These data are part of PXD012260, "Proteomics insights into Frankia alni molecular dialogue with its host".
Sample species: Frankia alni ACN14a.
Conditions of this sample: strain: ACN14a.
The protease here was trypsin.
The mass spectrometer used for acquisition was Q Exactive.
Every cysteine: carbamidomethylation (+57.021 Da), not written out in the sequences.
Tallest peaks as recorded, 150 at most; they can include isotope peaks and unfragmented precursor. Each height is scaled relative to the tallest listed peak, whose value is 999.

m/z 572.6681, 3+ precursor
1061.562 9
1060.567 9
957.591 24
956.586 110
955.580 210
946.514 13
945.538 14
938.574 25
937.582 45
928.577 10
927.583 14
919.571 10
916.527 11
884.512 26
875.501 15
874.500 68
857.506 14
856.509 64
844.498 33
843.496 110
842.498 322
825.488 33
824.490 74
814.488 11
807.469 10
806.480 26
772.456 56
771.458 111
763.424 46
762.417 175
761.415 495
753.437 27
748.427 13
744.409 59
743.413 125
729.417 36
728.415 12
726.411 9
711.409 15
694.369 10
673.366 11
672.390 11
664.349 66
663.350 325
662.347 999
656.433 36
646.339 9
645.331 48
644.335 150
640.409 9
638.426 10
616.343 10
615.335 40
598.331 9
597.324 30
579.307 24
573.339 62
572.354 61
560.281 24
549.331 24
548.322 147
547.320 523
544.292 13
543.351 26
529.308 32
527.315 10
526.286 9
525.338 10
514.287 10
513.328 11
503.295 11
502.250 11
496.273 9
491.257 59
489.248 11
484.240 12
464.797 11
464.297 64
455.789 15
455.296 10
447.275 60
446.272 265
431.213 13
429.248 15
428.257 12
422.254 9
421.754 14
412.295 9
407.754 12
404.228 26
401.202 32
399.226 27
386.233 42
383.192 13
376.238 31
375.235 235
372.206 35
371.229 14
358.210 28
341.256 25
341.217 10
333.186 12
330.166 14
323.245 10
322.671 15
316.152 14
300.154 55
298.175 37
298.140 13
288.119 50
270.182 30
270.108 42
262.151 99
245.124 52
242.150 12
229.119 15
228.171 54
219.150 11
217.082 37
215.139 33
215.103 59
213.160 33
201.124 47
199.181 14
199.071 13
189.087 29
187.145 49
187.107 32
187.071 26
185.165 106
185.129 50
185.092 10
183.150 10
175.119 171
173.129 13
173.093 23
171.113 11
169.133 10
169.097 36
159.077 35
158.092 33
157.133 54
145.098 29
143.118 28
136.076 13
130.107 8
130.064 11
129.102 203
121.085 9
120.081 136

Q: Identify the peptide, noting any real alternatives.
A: VKLTTLDALVDTALSR (near certain)

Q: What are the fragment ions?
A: [(145.098, "internal-TA-28"), (157.133, "internal-AL-28"), (158.092, "y1-17"), (159.077, "internal-DA-28"), (173.093, "internal-TA"), (173.129, "internal-LS-28"), (175.119, "y1"), (185.129, "internal-AL"), (185.165, "internal-LV-28"), (187.071, "internal-DA"), (187.107, "internal-VD-28"), (187.145, "internal-LT-28"), (189.087, "internal-DT-28"), (199.071, "internal-DT-18"), (201.124, "internal-LS"), (213.160, "internal-LV"), (215.103, "internal-VD"), (215.139, "internal-LT"), (217.082, "internal-DT"), (228.171, "b2"), (229.119, "internal-LD"), (245.124, "y2-17"), (262.151, "y2"), (270.108, "internal-DTA-18"), (288.119, "internal-DTA"), (298.140, "internal-VDT-18"), (300.154, "internal-LDA"), (316.152, "internal-VDT"), (322.671, "y6-18^2"), (323.245, "b3-18"), (330.166, "internal-TLD"), (341.256, "b3"), (358.210, "y3-17"), (372.206, "y7-18^2"), (375.235, "y3"), (376.238, "y3 isotope"), (386.233, "b7^2"), (399.226, "internal-DALV"), (401.202, "internal-TLDA"), (421.754, "b8^2"), (422.254, "b8^2 isotope"), (428.257, "y4-18"), (429.248, "y4-17"), (431.213, "internal-TTLD"), (446.272, "y4"), (447.275, "y4 isotope"), (525.338, "b5-18"), (529.308, "y5-18"), (543.351, "b5"), (547.320, "y5"), (548.322, "y5 isotope"), (549.331, "y5 2nd isotope"), (638.426, "b6-18"), (644.335, "y6-18"), (656.433, "b6"), (662.347, "y6"), (663.350, "y6 isotope"), (664.349, "y6 2nd isotope"), (761.415, "y7"), (762.417, "y7 isotope"), (763.424, "y7 2nd isotope"), (771.458, "b7"), (772.456, "b7 isotope"), (824.490, "b8-18"), (825.488, "b8-18 isotope"), (842.498, "b8"), (843.496, "b8 isotope"), (844.498, "b8 2nd isotope"), (874.500, "y8"), (875.501, "y8 isotope"), (927.583, "a9"), (945.538, "y9"), (955.580, "b9"), (956.586, "b9 isotope"), (957.591, "b9 2nd isotope"), (1060.567, "y10"), (1061.562, "y10 isotope")]

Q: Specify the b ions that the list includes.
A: b2, b3, b5, b6, b7, b8 and b9.

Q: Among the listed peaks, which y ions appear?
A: y1, y2, y3, y4, y5, y6, y7, y8, y9 and y10.

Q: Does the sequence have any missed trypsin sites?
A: It contains 1, located after K2.

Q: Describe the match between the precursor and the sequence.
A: We calculate m/z 572.6682, so the error is -0.2 ppm.